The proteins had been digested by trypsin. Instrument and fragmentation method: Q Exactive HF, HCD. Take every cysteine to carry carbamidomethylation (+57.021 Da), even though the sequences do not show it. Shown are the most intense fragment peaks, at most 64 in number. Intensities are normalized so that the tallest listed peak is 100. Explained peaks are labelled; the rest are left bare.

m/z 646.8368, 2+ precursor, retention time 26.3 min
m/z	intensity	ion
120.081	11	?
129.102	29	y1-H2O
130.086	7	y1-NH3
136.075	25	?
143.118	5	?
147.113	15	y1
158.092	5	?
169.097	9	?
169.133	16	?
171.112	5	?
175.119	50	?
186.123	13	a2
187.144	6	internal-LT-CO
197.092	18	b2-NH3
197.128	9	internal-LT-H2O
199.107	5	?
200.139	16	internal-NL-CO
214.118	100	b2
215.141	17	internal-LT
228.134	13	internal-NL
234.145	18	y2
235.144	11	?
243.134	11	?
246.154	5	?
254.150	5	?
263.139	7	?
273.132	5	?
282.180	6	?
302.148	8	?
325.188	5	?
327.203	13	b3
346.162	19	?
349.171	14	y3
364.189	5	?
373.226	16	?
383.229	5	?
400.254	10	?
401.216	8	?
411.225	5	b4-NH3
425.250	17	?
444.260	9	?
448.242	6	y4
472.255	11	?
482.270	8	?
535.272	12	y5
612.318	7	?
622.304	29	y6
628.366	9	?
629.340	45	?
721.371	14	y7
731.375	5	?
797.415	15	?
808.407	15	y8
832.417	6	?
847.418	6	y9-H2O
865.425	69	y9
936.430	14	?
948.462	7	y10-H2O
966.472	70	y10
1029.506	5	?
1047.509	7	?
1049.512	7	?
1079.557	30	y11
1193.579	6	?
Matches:
1. VNLTGSVSSVDSK [99%]
Theoretical neutral mass: 1291.6620 Da
Precursor error: -2.3 ppm
Share of listed intensity explained: 56%
Backbone bonds with an ion: 11 of 12
Observed mass: 1291.659 Da
Order not fixed by the main ion series: V1-N2